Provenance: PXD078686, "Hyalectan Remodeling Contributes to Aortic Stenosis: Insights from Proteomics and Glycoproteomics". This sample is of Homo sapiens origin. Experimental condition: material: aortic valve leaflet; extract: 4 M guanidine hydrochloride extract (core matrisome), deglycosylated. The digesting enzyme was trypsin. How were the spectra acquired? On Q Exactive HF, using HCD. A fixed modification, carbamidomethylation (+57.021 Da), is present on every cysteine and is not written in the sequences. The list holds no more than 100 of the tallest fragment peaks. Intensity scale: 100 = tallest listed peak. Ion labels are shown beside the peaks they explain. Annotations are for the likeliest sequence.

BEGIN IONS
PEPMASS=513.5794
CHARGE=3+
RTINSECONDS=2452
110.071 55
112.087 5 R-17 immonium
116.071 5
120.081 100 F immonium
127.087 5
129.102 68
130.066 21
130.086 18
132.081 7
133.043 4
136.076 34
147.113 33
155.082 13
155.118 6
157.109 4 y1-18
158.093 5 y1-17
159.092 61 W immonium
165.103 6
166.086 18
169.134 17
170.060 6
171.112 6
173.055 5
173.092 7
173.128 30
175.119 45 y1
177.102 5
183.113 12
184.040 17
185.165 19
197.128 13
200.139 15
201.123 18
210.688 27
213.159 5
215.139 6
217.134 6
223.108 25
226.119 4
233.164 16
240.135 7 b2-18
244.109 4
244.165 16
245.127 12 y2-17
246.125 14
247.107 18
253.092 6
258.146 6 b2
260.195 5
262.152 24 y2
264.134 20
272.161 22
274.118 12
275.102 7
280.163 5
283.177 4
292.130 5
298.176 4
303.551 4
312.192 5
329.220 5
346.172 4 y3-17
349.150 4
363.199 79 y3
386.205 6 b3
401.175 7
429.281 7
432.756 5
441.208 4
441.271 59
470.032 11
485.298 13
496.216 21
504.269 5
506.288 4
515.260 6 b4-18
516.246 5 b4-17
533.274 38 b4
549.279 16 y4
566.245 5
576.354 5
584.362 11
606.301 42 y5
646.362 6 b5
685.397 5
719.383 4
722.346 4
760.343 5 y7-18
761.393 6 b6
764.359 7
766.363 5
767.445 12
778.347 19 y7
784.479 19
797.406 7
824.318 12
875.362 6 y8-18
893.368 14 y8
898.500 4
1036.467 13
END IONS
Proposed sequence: KEQFLDGDGWTSR (prob. 99%)
Modifications: none
Chemical formula: C67H99N19O23
Theoretical neutral mass: 1537.7161 Da
Cleavages seen: 10 of 12
Protein: Calreticulin (CALR, P27797)
Organism: Homo sapiens
Measured neutral mass: 1537.716 Da
Order taken from the database: K1-E2, G7-D8